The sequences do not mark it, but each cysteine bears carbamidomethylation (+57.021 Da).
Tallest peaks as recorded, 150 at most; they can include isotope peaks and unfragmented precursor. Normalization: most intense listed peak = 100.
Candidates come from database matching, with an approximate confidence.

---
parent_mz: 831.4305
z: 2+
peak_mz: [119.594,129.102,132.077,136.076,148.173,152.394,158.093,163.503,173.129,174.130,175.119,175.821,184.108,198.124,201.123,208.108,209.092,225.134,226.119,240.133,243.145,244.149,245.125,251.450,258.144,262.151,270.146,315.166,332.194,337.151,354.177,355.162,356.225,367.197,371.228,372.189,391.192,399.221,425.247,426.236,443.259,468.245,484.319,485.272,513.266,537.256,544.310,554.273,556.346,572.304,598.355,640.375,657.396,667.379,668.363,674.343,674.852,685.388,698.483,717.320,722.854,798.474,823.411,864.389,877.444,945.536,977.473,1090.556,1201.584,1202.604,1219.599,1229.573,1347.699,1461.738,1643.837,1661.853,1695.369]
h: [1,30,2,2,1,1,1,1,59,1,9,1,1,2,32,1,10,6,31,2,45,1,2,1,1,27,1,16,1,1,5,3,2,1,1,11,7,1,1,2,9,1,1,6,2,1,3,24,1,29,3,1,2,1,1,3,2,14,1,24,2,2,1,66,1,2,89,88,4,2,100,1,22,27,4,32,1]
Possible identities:
  SINKEILFYYESR (0.99)
Molecular formula: C77H116N18O23
Theoretical neutral mass: 1660.8461 Da
Mass error: +0.2 ppm
Matched intensity: 83%
Cleavages seen: 10 of 12
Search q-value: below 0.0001
Protein: Putative CPISPR-associated protein Cas7 (cas7-1, A0A060HS64)
Measured neutral mass: 1660.846 Da
Matched peaks: 175.12 -> y1, 262.15 -> y2, 391.19 -> y3, 717.32 -> y5, 864.39 -> y6, 977.47 -> y7, 1090.56 -> y8, 1219.60 -> y9, 1347.70 -> y10, 1461.74 -> y11, 201.12 -> b2, 315.17 -> b3, 443.26 -> b4, 572.30 -> b5, 685.39 -> b6, 798.47 -> b7, 945.54 -> b8, 158.09 -> y1-17, 245.13 -> y2-17, 1201.58 -> y9-18, 722.85 -> y11-17^2, 425.25 -> b4-18, 426.24 -> b4-17, 667.38 -> b6-18, 668.36 -> b6-17, 173.13 -> a2, 544.31 -> a5, 657.40 -> a6, 1661.85 -> p, 240.13 -> internal KE-18, 243.15 -> internal NK, 258.14 -> internal KE, 354.18 -> internal NKE-18, 371.23 -> internal KEI, 372.19 -> internal NKE, 485.27 -> internal INKE, 136.08 -> immonium Y, 174.13 -> a2 M+1, 244.15 -> internal NK M+1

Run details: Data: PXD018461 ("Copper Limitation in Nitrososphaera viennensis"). Organism of origin: Nitrososphaera viennensis EN76. Sample details: strain: EN76; material: cells; treatment: copper limitation (TETA chelator); time: 13 days; extract: TRIzol protein extract. The enzyme used for digestion was trypsin. Data acquired on Q Exactive Plus. The software merged each recognised isotope cluster into one peak at charge 1.